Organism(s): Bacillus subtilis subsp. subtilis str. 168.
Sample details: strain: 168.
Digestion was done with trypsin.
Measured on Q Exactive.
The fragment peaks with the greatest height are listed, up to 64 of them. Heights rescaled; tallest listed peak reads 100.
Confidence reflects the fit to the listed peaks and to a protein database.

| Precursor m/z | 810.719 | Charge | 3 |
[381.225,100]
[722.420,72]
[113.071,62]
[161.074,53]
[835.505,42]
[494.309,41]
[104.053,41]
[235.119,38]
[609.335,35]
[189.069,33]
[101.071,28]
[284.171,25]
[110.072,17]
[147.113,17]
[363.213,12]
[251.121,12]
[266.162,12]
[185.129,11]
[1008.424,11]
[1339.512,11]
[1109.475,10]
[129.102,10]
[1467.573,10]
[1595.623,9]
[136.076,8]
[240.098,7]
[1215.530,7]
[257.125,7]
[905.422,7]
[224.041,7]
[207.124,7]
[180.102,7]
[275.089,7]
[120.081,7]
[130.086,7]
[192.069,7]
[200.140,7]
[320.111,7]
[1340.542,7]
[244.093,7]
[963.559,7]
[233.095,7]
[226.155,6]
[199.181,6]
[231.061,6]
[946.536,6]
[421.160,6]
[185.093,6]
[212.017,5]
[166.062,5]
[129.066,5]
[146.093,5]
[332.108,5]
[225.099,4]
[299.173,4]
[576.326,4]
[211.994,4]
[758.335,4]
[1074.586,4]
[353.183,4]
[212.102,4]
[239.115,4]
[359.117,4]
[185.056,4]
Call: GMMTTVHSYTN[Deamidated]DQQILDLPHK, medium / GMMTTVHSYTNDQ[Deamidated]QILDLPHK, very low
Positional isomers that this scan does not fully resolve.
From protein: Glyceraldehyde-3-phosphate dehydrogenase 1 (gapA, P09124)
Species: Bacillus subtilis
Precursor neutral mass: 2429.135 Da
Peak assignments (first sequence): immonium Q (101.071) | immonium M (104.053) | immonium H (110.072) | y1-H2O (129.102) | y1-NH3 (130.086) | immonium Y (136.076) | y1 (147.113) | a2 (161.074) | b2 (189.069) | int(PH-CO) (207.124) | int(HS) (225.099) | int(N[Deamidated]D) (231.061) | int(MT) (233.095) | int(PH) (235.119) | int(DQ) (244.093) | int(QQ) (257.125) | y2-H2O (266.162) | y2 (284.171) | b3 (320.111) | int(TN[Deamidated]D) (332.108) | int(N[Deamidated]DQ) (359.117) | y3-H2O (363.213) | y3 (381.225) | b4 (421.160) | y4 (494.309) | y5 (609.335) | y6 (722.420) | b7 (758.335) | y7 (835.505) | y8-NH3 (946.536) | y8 (963.559) | b9 (1008.424) | y9-NH3 (1074.586) | b10 (1109.475) | b12 (1339.512) | b13 (1467.573) | b14 (1595.623)